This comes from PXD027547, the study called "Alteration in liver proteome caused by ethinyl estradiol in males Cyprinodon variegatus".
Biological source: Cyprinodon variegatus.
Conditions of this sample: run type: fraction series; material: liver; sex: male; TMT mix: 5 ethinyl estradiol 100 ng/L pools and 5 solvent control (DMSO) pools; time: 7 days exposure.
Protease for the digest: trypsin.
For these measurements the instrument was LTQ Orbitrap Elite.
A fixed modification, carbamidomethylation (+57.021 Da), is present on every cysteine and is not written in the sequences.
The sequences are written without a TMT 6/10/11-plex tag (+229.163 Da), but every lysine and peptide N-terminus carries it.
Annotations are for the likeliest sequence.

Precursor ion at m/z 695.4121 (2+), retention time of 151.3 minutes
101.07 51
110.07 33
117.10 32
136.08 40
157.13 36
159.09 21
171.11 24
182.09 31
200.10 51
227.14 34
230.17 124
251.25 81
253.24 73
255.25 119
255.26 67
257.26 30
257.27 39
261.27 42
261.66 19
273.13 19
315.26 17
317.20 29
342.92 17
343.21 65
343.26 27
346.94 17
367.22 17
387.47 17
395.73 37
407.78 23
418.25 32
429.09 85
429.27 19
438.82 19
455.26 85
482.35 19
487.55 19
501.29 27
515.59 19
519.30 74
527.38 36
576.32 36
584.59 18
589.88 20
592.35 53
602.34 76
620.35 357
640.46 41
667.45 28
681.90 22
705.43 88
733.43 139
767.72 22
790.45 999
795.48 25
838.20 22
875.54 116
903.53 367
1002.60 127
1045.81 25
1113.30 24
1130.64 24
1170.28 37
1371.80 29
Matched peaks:
mz,ion
101.07,immonium Q
171.11,y_2-H2O
200.10,internal QA
230.17,intact tag
317.20,b_1
418.25,b_2
501.29,b_3-H2O
519.30,b_3
592.35,a_4
602.34,b_4-H2O
620.35,b_4
705.43,a_5
733.43,b_5
790.45,b_6
875.54,a_7
903.53,b_7
1002.60,b_8
Best hit: STTTIGLVQALG
Confidence in the match: 0.99
Modified residues: only the fixed ones; Elemental formula: C58[13C]4H109N14[15N]O20; Monoisotopic mass: 1388.8078 Da; Cleavages seen: 8 of 11; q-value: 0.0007; Cleavage: one end was not made by the enzyme